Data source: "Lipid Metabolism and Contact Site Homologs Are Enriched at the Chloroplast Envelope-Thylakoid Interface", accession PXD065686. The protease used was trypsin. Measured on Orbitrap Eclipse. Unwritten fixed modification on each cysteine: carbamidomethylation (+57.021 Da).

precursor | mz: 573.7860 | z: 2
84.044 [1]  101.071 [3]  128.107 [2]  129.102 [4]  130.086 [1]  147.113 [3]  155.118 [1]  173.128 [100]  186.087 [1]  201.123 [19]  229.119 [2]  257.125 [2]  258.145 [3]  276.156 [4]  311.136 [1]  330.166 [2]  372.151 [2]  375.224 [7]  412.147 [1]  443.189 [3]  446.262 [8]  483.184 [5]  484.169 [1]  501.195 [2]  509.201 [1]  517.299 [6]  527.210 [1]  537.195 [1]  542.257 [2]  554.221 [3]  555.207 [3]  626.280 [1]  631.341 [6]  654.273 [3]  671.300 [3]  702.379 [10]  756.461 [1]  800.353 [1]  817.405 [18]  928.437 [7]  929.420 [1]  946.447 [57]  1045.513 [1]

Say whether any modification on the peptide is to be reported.
No, none.

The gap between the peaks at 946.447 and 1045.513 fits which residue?
The step is 99.066; valine (V) has residue mass 99.068 and matches it.

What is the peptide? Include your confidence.
TVEDANAAVEK [99%]

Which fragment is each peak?
- y1, 147.113
- y2, 276.156
- y3, 375.224
- y4, 446.262
- y5, 517.299
- y6, 631.341
- y7, 702.379
- y8, 817.405
- y9, 946.447
- y10, 1045.513
- b2, 201.123
- b3, 330.166
- y1-H2O, 129.102
- y1-NH3, 130.086
- y2-H2O, 258.145
- y9-H2O, 928.437
- y9-NH3, 929.420
- a2, 173.128
- internal-AN, 186.087
- internal-VE, 229.119
- internal-ANA, 257.125
- internal-DANA, 372.151
- immonium E-H2O, 84.044